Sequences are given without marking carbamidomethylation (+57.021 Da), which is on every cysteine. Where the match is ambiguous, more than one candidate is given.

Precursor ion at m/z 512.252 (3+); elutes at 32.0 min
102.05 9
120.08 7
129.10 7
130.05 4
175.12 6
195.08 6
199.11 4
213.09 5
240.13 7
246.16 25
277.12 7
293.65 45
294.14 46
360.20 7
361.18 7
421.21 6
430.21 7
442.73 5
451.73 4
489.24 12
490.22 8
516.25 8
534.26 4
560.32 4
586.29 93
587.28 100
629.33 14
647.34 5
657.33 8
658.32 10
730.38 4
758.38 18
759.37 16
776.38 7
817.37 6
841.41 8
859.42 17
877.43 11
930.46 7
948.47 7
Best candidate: EKFEIETAPEN(deam)AR 85%
PTMs: deamidation on N11; Chemical formula: C66H103N17O25; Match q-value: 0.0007; Protein: Chromosome condensation protein dpy-27 (dpy-27, P48996); Residues: 433-445; Organism: Caenorhabditis elegans; Observed mass: 1533.734 Da; Order not shown by the fragments: E1-E4
Peak assignments:
102.05	a1
120.08	imm(F)
175.12	y1
240.13	b2-H2O
246.16	y2
277.12	internal-FE
294.14	y5++
361.18	y3
430.21	b7-H2O++
490.22	y4
516.25	b4-H2O
534.26	b4
587.28	y5
629.33	b5-H2O
647.34	b5
658.32	y6
758.38	b6-H2O
759.37	y7
776.38	b6
859.42	b7-H2O
877.43	b7
930.46	b8-H2O
948.47	b8

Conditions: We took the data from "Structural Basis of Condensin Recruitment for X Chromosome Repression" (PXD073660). The sample comes from Caenorhabditis elegans. Digestion enzyme: trypsin. MS/MS acquired on Orbitrap Ascend.